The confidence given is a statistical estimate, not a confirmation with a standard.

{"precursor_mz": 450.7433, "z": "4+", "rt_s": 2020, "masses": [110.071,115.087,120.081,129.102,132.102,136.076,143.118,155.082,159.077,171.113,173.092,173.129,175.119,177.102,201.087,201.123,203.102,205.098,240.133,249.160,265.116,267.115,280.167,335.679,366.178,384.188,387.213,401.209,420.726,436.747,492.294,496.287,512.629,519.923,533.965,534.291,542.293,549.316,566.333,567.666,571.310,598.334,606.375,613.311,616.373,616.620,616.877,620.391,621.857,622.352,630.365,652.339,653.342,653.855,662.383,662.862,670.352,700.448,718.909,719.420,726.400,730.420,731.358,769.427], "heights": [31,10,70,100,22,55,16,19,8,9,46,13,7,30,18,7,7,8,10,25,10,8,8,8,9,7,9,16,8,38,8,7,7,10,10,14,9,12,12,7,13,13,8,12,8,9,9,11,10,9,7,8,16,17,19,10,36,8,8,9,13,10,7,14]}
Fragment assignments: {"y1+": 175.119, "y4+": 613.311, "y5+": 726.400, "y8++": 534.291, "y9++": 598.334, "y11++": 718.909, "y12+++": 533.965, "b2+": 201.087, "y4-CH4SO+": 549.316, "y9-CH4SO++": 566.333, "y10-NH3++": 653.855, "a2+": 173.092, "imm. Y": 136.076}
Plausible peptides:
- AEYIQKNVQLYKM[Oxidation]R | 99%
Modified residues: oxidation on M13
Formula: C80H130N22O23S
Precursor mass error: +2.3 ppm
Explained intensity: 23%
Bond coverage: 7 of 13
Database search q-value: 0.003
Species: Homo sapiens

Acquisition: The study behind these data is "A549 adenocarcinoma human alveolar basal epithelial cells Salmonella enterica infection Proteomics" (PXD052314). The study covers Escherichia coli and Homo sapiens. Recorded for this sample: strain: A549; material: cells. Was there a digestion step? No, the peptides were measured without protease treatment. Fragmentation was carried out by HCD, with Orbitrap Exploris 480 as the instrument.